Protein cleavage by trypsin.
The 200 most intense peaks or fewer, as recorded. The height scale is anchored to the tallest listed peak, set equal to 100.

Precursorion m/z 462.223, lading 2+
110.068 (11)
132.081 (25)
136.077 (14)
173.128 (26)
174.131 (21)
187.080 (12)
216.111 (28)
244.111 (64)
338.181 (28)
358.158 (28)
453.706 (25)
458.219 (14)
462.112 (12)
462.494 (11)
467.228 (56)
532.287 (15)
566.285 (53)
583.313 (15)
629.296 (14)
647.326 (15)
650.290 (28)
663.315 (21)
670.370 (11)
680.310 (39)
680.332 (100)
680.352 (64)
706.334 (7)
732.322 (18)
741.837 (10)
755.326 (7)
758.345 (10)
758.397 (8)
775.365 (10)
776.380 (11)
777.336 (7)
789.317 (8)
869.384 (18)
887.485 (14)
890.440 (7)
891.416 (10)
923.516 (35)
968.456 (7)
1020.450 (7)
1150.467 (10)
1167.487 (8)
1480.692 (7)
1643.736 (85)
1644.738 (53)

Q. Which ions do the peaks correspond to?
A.
338.181 → y(2)
467.228 → y(3)
566.285 → y(4)
680.332 → y(5)
244.111 → b(2)
358.158 → b(3)
663.315 → y(5)-NH3
216.111 → a(2)
453.706 → prec-NH3++
136.077 → imm Y

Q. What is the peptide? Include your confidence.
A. GWNVEYR
Chance of being right: 90%
Alternatives: -

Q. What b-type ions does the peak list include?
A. b2 and b3.